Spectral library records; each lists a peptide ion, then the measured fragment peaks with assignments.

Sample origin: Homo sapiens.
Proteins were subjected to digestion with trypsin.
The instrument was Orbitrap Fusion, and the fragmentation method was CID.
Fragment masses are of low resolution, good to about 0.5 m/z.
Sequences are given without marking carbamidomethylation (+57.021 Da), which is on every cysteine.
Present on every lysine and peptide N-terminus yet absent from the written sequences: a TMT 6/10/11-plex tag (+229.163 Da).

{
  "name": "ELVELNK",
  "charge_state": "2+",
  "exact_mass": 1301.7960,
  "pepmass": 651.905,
  "masses": [230.3, 359.3, 376.4, 463.2, 472.4, 490.3, 536.6, 552.1, 571.3, 574.7, 594.5, 603.4, 609.5, 616.6, 619.6, 620.7, 625.5, 630.3, 634.1, 636.2, 638.0, 640.7, 643.4, 700.3, 704.3, 732.4, 733.7, 754.0, 789.1, 789.9, 813.4, 831.4, 927.3, 944.4, 945.6, 1073.4, 1145.3, 1146.3, 1147.4, 1148.4],
  "heights": [270, 385, 314, 190, 456, 286, 121, 121, 424, 131, 999, 471, 125, 116, 114, 231, 423, 509, 180, 168, 448, 135, 726, 469, 193, 527, 108, 238, 120, 163, 228, 378, 211, 396, 172, 134, 320, 276, 298, 308],
  "ann": ["", "b1", "y1", "", "b2 or y2-H2O", "y2", "", "", "b3", "", "", "y3", "", "", "", "", "", "", "", "", "", "", "", "b4", "", "y4", "", "", "", "", "b5", "y5", "b6", "y6", "y6 M+1", "", "", "", "", ""]
}
Chance of being right: 99%

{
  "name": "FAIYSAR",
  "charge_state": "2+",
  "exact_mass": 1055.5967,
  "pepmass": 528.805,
  "masses": [158.1, 175.2, 229.2, 230.2, 316.2, 349.3, 377.3, 397.4, 420.3, 448.3, 479.3, 496.1, 497.7, 502.1, 504.7, 507.6, 511.0, 514.1, 517.1, 520.0, 561.4, 562.5, 609.3, 680.5, 724.3, 725.4, 793.3, 811.4, 812.5, 827.3, 854.5, 864.3, 882.3, 883.3, 898.2, 899.2, 900.3, 901.3, 902.2, 903.3],
  "heights": [78, 276, 100, 402, 136, 152, 378, 149, 75, 352, 194, 627, 94, 97, 185, 999, 188, 361, 165, 761, 709, 95, 247, 792, 590, 108, 239, 596, 100, 406, 83, 316, 317, 101, 375, 627, 697, 301, 470, 127],
  "ann": ["y1-NH3", "y1", "y2-NH3", "", "y3-NH3", "a1", "b1", "", "a2", "b2", "y4-NH3", "y4", "", "", "", "", "", "", "", "prec-H2O(2+)", "b3", "b3 M+1", "y5", "y6", "b4", "b4 M+1", "b5-H2O", "b5", "b5 M+1", "", "a6", "", "", "", "", "", "", "", "", ""]
}
Chance of being right: 99%

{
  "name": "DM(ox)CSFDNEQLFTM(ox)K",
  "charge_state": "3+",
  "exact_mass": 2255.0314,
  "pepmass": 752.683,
  "masses": [376.3, 377.4, 386.4, 523.3, 623.0, 624.3, 625.3, 629.9, 643.5, 677.9, 678.8, 687.1, 689.3, 707.3, 717.7, 720.3, 725.6, 727.1, 731.8, 735.0, 736.5, 738.3, 739.2, 741.1, 743.7, 771.3, 772.4, 802.3, 816.5, 817.5, 858.2, 859.0, 867.6, 884.3, 886.2, 887.5, 895.0, 931.9, 951.2, 1001.1],
  "heights": [224, 150, 88, 227, 512, 519, 149, 138, 108, 161, 145, 400, 115, 91, 348, 100, 278, 126, 408, 379, 119, 116, 106, 340, 999, 422, 161, 83, 97, 235, 96, 81, 287, 140, 86, 93, 95, 107, 80, 86],
  "ann": ["y1", "", "y4(2+)", "y2", "b8(2+)", "y3", "y3 M+1", "", "", "", "", "b9(2+)", "", "", "", "", "", "", "", "", "", "", "", "", "b10(2+)", "y4", "y4 M+1", "", "", "", "", "", "b12(2+)", "", "b5", "", "", "b13-H2O(2+)", "", ""]
}
Chance of being right: 99%

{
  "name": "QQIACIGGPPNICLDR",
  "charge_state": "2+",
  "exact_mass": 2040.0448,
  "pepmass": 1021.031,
  "masses": [358.2, 486.3, 571.3, 599.4, 670.5, 802.2, 830.4, 852.3, 943.3, 955.4, 956.9, 967.1, 972.9, 975.2, 976.0, 979.5, 984.1, 984.8, 985.7, 987.6, 988.8, 990.5, 994.4, 1000.3, 1002.9, 1012.1, 1041.2, 1057.5, 1098.4, 1211.4, 1371.5, 1442.6, 1443.8, 1478.8, 1555.7, 1683.8, 1866.4, 1867.6, 1882.3, 1883.4],
  "heights": [126, 211, 114, 217, 200, 90, 438, 89, 336, 89, 224, 147, 100, 127, 129, 88, 261, 188, 127, 84, 999, 103, 91, 361, 144, 112, 244, 436, 684, 202, 282, 511, 142, 124, 194, 126, 313, 93, 108, 102],
  "ann": ["b1", "b2", "a3", "b3", "b4", "a5", "b5", "", "b6", "", "", "", "", "", "", "", "", "", "", "", "", "", "", "b7", "", "prec-H2O(2+)", "y9", "b8", "y10", "y11", "y12", "y13", "y13 M+1", "b12", "y14", "y15", "", "", "", ""]
}
Chance of being right: 99%